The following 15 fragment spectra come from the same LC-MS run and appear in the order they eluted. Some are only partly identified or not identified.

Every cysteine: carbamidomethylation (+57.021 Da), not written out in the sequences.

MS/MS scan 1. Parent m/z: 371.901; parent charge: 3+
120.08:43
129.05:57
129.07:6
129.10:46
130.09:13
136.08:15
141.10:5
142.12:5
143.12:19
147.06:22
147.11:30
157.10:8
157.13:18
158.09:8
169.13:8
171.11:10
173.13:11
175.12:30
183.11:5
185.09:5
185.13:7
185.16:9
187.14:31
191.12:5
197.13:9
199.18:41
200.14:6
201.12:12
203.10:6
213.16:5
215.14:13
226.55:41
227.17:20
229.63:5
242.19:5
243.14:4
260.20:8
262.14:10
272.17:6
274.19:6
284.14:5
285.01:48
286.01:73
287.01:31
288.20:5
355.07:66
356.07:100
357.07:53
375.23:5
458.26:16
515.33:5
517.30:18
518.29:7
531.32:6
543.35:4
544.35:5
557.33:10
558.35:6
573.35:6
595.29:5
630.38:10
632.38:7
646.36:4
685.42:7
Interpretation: ITTIKVPVDK (highly likely)
Calculated monoisotopic mass: 1112.6805 Da
Assignments: {"147.11": "y1", "262.14": "y2", "458.26": "y4", "229.63": "y4^2+", "557.33": "y5", "685.42": "y6", "215.14": "b2", "129.10": "y1-H2O", "130.09": "y1-NH3", "197.13": "b2-H2O", "187.14": "a2"}

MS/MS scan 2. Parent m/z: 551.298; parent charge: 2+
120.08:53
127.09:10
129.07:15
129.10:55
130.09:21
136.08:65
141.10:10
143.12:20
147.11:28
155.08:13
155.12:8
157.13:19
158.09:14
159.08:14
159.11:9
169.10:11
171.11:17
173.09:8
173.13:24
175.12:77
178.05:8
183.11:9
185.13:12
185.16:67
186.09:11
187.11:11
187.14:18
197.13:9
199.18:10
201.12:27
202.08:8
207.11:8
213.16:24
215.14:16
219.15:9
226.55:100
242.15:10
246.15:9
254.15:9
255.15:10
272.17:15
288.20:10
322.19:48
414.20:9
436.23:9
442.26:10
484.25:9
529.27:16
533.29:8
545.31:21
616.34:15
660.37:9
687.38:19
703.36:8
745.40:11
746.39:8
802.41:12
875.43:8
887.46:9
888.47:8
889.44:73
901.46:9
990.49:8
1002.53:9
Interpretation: VLSDAAGEIAR (almost certain)
Calculated monoisotopic mass: 1100.5826 Da
Assignments: {"175.12": "y1", "246.15": "y2", "545.31": "y5", "616.34": "y6", "687.38": "y7", "802.41": "y8", "889.44": "y9", "1002.53": "y10", "213.16": "b2", "158.09": "y1-NH3", "185.16": "a2"}

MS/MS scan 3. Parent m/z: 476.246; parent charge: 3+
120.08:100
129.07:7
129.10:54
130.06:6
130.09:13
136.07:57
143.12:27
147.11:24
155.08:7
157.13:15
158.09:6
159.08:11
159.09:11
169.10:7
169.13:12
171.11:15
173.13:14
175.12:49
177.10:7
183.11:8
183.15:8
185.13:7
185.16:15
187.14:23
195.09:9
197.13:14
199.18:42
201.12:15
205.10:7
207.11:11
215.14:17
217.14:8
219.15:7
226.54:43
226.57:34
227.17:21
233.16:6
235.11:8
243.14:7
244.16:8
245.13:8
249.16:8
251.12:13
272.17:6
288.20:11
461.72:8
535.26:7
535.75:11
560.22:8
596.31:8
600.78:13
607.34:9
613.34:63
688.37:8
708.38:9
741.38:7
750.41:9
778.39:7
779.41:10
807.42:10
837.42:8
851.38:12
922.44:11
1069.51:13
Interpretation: ILMFDGHPNVQR (almost certain)
Calculated monoisotopic mass: 1425.7187 Da
Assignments: {"175.12": "y1", "613.34": "y5", "807.42": "y7", "922.44": "y8", "461.72": "y8^2+", "1069.51": "y9", "535.26": "y9^2+", "600.78": "y10^2+", "227.17": "b2", "158.09": "y1-NH3", "596.31": "y5-NH3", "199.18": "a2", "120.08": "imm. F"}

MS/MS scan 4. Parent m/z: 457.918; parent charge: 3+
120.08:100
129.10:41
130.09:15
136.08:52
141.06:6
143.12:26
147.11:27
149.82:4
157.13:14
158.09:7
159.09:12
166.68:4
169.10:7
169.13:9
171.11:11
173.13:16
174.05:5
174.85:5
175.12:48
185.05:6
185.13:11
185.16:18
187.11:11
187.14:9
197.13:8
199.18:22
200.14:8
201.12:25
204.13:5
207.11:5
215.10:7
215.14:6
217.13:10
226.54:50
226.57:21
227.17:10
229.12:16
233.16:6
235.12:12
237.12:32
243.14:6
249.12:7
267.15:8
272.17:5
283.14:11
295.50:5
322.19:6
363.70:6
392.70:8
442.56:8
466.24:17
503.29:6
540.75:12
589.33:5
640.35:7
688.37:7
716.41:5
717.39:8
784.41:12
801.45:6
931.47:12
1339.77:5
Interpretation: VDLIFGSHSQLR (highly likely)
Calculated monoisotopic mass: 1370.7306 Da
Assignments: {"175.12": "y1", "503.29": "y4", "640.35": "y5", "784.41": "y7", "392.70": "y7^2+", "931.47": "y8", "466.24": "y8^2+", "215.10": "b2", "158.09": "y1-NH3", "187.11": "a2", "120.08": "imm. F"}

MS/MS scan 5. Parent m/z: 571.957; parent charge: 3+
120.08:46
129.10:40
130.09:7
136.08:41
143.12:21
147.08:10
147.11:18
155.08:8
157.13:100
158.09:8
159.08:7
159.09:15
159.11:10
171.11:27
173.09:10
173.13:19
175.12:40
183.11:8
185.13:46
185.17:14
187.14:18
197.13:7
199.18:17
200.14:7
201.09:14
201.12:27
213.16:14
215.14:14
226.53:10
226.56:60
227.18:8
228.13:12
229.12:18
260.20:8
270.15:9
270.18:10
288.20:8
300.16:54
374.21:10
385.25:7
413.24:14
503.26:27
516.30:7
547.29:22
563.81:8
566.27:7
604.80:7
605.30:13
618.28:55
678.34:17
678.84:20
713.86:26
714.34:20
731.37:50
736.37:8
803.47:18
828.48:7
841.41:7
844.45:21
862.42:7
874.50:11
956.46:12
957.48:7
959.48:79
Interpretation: SSLAFDTIYAEGQRR (about even); alternatively SSLAFDTLYAEGQRR (about even)
Assignments for the leading candidate: {"175.12": "y1", "516.30": "y4", "547.29": "y9^2+", "604.80": "y10^2+", "678.34": "y11^2+", "713.86": "y12^2+", "158.09": "y1-NH3", "862.42": "y7-NH3", "270.15": "b3-H2O", "147.08": "a2", "120.08": "imm. F", "136.08": "imm. Y", "678.84": "y11^2+ iso1"}

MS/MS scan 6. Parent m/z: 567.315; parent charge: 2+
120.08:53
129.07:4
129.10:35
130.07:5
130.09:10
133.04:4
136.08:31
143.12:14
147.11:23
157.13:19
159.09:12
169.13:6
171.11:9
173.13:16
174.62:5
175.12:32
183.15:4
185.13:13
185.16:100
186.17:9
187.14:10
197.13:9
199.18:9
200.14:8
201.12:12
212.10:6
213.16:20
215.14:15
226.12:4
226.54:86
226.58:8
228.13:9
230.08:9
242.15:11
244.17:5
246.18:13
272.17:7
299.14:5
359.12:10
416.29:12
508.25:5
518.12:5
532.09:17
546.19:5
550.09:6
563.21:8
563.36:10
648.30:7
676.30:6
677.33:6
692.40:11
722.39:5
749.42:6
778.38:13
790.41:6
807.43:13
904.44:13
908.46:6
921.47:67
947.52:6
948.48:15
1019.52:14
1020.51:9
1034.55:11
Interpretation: VLNDEFGIVK (almost certain)
Calculated monoisotopic mass: 1132.6128 Da
Assignments: {"147.11": "y1", "246.18": "y2", "416.29": "y4", "563.36": "y5", "692.40": "y6", "807.43": "y7", "921.47": "y8", "1034.55": "y9", "213.16": "b2", "129.10": "y1-H2O", "130.09": "y1-NH3", "904.44": "y8-NH3", "185.16": "a2", "359.12": "internal-NDE", "120.08": "imm. F", "186.17": "a2 iso1"}

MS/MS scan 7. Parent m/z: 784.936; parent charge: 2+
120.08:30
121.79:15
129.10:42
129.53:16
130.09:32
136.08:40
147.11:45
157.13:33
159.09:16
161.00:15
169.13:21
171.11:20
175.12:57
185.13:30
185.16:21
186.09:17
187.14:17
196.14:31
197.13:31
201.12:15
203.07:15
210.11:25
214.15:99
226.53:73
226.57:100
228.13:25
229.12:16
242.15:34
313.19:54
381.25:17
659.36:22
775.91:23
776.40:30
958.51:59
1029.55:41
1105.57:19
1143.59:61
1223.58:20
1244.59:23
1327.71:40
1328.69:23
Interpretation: QIAINAGLEGGVVAEK (highly likely)
Calculated monoisotopic mass: 1567.8570 Da
Assignments: {"147.11": "y1", "659.36": "y7", "958.51": "y10", "1029.55": "y11", "1143.59": "y12", "1327.71": "y14", "242.15": "b2", "313.19": "b3", "129.10": "y1-H2O", "130.09": "y1-NH3", "214.15": "a2"}

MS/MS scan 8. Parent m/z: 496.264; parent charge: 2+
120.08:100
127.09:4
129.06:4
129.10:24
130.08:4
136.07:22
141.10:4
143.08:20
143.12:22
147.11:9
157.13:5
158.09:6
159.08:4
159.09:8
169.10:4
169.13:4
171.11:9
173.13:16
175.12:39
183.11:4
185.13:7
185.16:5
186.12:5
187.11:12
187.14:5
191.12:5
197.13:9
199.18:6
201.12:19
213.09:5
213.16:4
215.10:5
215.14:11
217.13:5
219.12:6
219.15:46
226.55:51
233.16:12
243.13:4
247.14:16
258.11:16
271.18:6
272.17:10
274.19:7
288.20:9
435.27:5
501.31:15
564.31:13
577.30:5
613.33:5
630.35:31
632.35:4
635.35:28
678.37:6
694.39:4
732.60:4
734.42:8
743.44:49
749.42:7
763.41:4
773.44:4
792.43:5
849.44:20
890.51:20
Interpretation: AADVAEFLR (almost certain)
Calculated monoisotopic mass: 990.5134 Da
Assignments: {"175.12": "y1", "288.20": "y2", "435.27": "y3", "564.31": "y4", "635.35": "y5", "734.42": "y6", "849.44": "y7", "143.08": "b2", "258.11": "b3", "158.09": "y1-NH3", "271.18": "y2-NH3", "120.08": "imm. F"}

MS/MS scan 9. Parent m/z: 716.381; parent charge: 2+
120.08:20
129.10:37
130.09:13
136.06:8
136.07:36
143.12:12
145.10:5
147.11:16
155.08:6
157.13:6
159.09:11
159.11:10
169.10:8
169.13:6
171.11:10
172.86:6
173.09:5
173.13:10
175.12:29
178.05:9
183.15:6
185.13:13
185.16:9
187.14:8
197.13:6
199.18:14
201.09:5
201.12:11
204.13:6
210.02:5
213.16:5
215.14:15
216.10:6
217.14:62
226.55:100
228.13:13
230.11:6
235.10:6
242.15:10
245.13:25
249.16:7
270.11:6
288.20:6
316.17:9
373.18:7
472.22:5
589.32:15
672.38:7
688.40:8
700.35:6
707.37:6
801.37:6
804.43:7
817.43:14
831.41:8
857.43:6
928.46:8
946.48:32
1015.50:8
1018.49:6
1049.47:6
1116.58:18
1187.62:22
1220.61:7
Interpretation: MLAGLEEVNSGAIK (almost certain)
Calculated monoisotopic mass: 1430.7439 Da
Assignments: {"147.11": "y1", "589.32": "y6", "688.40": "y7", "817.43": "y8", "946.48": "y9", "1116.58": "y11", "1187.62": "y12", "245.13": "b2", "316.17": "b3", "373.18": "b4", "129.10": "y1-H2O", "130.09": "y1-NH3", "928.46": "y9-H2O", "217.14": "a2", "707.37": "precursor-H2O^2+", "216.10": "internal-SGA", "242.15": "internal-LAG"}

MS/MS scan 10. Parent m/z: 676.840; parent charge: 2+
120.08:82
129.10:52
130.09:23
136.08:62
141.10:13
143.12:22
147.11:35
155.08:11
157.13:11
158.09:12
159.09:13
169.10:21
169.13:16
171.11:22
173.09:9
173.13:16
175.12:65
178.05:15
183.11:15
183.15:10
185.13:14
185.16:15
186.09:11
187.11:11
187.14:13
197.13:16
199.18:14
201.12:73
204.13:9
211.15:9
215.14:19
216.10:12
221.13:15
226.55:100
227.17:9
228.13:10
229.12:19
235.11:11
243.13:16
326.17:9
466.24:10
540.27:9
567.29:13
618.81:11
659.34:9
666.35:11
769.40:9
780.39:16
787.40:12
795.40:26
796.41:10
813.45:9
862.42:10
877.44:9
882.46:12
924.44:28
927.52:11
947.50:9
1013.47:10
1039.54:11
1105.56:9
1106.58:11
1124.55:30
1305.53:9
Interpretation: not identified

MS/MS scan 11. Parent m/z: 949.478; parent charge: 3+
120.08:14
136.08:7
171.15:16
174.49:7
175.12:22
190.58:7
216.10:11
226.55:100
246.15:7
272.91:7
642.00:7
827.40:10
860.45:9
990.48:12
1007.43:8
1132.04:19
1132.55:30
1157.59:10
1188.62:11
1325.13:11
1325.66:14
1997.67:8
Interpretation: no peptide assigned

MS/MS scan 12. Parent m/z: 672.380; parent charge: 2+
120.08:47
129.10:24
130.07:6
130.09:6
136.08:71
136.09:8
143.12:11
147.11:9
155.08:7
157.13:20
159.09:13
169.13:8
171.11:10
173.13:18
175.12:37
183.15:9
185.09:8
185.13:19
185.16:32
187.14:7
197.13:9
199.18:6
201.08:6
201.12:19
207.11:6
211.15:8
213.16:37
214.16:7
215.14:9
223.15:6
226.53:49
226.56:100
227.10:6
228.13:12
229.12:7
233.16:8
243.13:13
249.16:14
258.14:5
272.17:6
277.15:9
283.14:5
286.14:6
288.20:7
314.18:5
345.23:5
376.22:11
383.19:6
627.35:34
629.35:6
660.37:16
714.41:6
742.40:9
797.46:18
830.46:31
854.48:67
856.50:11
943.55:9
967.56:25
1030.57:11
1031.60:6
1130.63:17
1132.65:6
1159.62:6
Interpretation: ALESLGISLEGVR (almost certain)
Calculated monoisotopic mass: 1342.7456 Da
Assignments: {"175.12": "y1", "660.37": "y6", "830.46": "y8", "943.55": "y9", "1030.57": "y10", "1159.62": "y11", "185.13": "b2", "314.18": "b3", "383.19": "b4-H2O", "157.13": "a2"}

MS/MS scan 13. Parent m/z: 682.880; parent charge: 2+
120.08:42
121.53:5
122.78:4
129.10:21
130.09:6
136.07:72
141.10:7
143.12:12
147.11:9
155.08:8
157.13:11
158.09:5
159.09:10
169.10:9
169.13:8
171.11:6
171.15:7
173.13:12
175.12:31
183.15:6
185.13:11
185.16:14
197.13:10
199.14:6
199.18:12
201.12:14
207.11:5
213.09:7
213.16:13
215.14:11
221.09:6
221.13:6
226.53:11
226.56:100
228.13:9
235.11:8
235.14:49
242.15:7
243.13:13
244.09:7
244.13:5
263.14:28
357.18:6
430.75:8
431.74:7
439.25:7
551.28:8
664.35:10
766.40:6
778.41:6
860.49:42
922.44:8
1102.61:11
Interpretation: YVIEPVLEQFK (about even)
Assignments: {"147.11": "y1", "551.28": "y4", "664.35": "y5", "860.49": "y7", "430.75": "y7^2+", "1102.61": "y9", "263.14": "b2", "129.10": "y1-H2O", "130.09": "y1-NH3", "235.14": "a2", "439.25": "internal-VIEP", "120.08": "imm. F", "136.07": "imm. Y"}

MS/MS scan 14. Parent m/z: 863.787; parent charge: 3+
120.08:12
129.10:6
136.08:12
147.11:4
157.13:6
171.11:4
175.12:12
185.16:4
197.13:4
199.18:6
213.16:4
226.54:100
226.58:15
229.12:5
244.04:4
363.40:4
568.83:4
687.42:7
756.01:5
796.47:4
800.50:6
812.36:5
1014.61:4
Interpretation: unknown

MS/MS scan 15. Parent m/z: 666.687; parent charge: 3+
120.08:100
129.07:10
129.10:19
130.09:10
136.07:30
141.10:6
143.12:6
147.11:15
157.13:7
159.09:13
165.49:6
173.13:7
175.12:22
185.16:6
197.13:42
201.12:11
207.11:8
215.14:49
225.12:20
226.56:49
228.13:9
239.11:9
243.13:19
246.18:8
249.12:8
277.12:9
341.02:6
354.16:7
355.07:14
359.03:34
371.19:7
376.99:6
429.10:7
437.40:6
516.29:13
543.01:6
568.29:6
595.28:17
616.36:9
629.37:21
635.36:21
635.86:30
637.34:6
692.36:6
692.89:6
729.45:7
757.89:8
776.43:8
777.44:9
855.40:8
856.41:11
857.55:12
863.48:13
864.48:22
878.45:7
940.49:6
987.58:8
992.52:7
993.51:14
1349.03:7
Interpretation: EIELEDPWEKIGAELVK (highly likely)
Calculated monoisotopic mass: 1997.0357 Da
Assignments: {"147.11": "y1", "246.18": "y2", "616.36": "y6", "729.45": "y7", "857.55": "y8", "635.36": "y11^2+", "878.45": "y15^2+", "243.13": "b2", "129.10": "y1-H2O", "130.09": "y1-NH3", "225.12": "b2-H2O", "354.16": "b3-H2O", "215.14": "a2", "159.09": "imm. W", "635.86": "y11^2+ iso1"}
Likely also present: THNLEPYFESFINNLR/3 at m/z 665.33, with y1 175.12, b2 239.11, y4 516.29, b5 595.28, y5 629.37, b7 855.40, y7 863.48

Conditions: The peptides result from digestion with trypsin. For these measurements the instrument was Orbitrap Exploris 480.